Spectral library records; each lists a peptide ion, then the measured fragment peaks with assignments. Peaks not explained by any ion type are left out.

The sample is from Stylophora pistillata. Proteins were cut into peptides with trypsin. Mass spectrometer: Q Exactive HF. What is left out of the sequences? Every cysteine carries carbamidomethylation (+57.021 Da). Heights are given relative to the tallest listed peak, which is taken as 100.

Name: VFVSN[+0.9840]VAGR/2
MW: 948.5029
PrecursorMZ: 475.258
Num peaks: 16
112.087 9 imm. R-NH3
120.081 82 imm. F
158.092 11 y1-NH3
175.119 59 y1
187.107 12 int(VS)
219.149 88 a2
232.140 7 y2
247.143 51 b2
286.152 6 y3-NH3
302.134 6 int(VSN[+0.9840])
303.177 11 y3
402.245 27 y4
517.271 13 y5
604.303 78 y6
703.372 100 y7
850.443 23 y8
Est. probability: 99%

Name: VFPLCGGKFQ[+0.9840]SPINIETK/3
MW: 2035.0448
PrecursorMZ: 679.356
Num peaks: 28
120.081 100 imm. F
129.102 28 y1-H2O
130.086 8 y1-NH3
147.113 11 y1
183.149 49 int(PL-CO)
211.144 28 int(PL)
219.149 77 a2
230.150 5 y2-H2O
247.144 24 b2
248.160 28 y2
359.191 6 y3-H2O
371.175 17 int(PLC)
377.203 10 y3
403.176 9 int(CGGK)
407.736 12 y7 2+
490.289 7 y4
597.309 16 y16 3+
604.327 18 y5
613.311 14 int(PLCGGK)
710.380 9 y13 2+
781.880 8 y14-NH3 2+
790.396 37 y14 2+
814.464 19 y7
846.938 11 y15 2+
895.460 49 y16 2+
901.499 25 y8
1030.542 14 y9
1177.612 15 y10
Est. probability: 99%